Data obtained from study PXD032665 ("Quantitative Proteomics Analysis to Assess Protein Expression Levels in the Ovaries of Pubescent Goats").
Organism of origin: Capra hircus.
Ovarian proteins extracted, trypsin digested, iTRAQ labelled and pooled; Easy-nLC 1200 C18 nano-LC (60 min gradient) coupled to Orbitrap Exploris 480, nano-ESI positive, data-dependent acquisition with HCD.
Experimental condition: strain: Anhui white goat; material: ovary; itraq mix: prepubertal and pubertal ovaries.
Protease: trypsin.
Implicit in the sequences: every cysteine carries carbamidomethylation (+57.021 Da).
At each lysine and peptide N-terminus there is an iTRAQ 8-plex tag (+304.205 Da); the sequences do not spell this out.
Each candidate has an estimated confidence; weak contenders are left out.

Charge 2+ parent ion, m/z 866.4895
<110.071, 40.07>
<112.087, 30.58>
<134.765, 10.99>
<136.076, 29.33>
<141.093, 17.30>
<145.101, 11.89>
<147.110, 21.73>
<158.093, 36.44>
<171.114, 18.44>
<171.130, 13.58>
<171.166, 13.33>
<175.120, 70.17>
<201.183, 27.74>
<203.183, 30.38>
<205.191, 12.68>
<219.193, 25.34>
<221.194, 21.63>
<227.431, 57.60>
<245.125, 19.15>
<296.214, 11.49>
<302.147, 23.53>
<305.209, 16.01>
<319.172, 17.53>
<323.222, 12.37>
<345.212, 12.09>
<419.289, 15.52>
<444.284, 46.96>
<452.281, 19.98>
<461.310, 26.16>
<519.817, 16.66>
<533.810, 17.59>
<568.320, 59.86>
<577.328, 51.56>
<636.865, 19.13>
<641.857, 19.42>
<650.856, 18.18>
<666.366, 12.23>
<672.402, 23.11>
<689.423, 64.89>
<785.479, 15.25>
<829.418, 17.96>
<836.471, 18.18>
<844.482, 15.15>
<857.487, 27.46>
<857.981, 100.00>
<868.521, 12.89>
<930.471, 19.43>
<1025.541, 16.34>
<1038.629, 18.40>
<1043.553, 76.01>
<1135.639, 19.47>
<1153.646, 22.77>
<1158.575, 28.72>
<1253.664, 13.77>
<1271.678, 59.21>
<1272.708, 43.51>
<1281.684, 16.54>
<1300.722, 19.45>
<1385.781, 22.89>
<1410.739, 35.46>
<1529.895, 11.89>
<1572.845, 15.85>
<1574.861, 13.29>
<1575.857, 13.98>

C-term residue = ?
Arginine, written R.

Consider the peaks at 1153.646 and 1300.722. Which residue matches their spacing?
Taking the difference yields 147.076, in agreement with phenylalanine (F), residue mass 147.068.

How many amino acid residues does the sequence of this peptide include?
Residue count: 12.

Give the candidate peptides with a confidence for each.
1. RLDLTYSFLGSR (0.99)

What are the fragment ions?
112.087 = imm. R-NH3, 136.076 = imm. Y, 158.093 = y1-NH3+, 171.114 = int(LG), 175.120 = y1+, 245.125 = y2-NH3+, 302.147 = y3-NH3+, 319.172 = y3+, 461.310 = b1+, 533.810 = b6++, 568.320 = b7-H2O++, 577.328 = b7++, 641.857 = b8-H2O++, 650.856 = b8++, 666.366 = y6+, 672.402 = b3-NH3+, 689.423 = b3+, 785.479 = b4-NH3+, 829.418 = y7+, 857.487 = prec-H2O++, 857.981 = prec-NH3++, 930.471 = y8+, 1025.541 = y9-H2O+, 1043.553 = y9+, 1135.639 = b7-H2O+, 1153.646 = b7+, 1158.575 = y10+, 1253.664 = y11-H2O+, 1271.678 = y11+, 1300.722 = b8+

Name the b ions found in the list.
b1, b3, b6, b7 and b8.